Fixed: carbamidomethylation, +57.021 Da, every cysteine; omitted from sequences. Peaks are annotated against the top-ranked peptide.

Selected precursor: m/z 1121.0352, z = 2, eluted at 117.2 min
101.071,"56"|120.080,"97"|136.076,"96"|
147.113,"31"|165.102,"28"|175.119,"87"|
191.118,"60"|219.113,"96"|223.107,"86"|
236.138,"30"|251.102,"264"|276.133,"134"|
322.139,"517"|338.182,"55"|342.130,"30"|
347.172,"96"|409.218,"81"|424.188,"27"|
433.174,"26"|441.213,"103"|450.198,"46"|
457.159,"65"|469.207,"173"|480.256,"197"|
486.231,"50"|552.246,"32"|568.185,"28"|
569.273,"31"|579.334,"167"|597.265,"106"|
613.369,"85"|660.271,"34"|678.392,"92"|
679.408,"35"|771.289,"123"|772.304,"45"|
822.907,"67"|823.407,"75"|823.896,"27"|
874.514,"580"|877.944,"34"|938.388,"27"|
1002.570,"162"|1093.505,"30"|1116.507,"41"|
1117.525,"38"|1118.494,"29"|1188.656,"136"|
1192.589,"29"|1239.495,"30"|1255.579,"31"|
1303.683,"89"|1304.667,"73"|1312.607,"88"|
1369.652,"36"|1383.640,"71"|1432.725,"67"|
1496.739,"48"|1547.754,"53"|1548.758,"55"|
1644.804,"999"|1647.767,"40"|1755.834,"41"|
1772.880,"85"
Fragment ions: y1 175.119, y2 338.182, y3 409.218, y4 480.256, y6 678.392, y8 874.514, y9 1002.570, y10 1188.656, y11 1303.683, y12 1432.725, y13 1547.754, y14 1644.804, y14^2 822.907, y15 1772.880, b2 251.102, b3 322.139, b4 469.207, b5 597.265, b8 938.388, b10 1239.495, y15-NH3 1755.834, a2 223.107, a4 441.213, a5 569.273, int(AF-CO) 191.118, int(AF) 219.113, int(FQ) 276.133, int(PDE) 342.130, int(AFQ) 347.172, int(PDED) 457.159, int(PDEDWQ) 771.289, imm(Q) 101.071, imm(F) 120.080, imm(Y) 136.076, y14^2+i 823.407, y13+i 1548.758
Candidates, best first:
1. SYAFQPDEDWQPVVVAAYR: 99%
Formula: C104H145N25O31; Theoretical neutral mass: 2240.0538 Da; Intensity explained: 80%; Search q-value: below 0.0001; Measured neutral mass: 2240.056 Da; Residues the ladder does not order: S1-Y2, P12-V13

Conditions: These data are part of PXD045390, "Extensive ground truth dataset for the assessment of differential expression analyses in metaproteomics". The digest was prepared with trypsin. Tandem mass spectra were obtained on Orbitrap Exploris 480 by means of HCD fragmentation.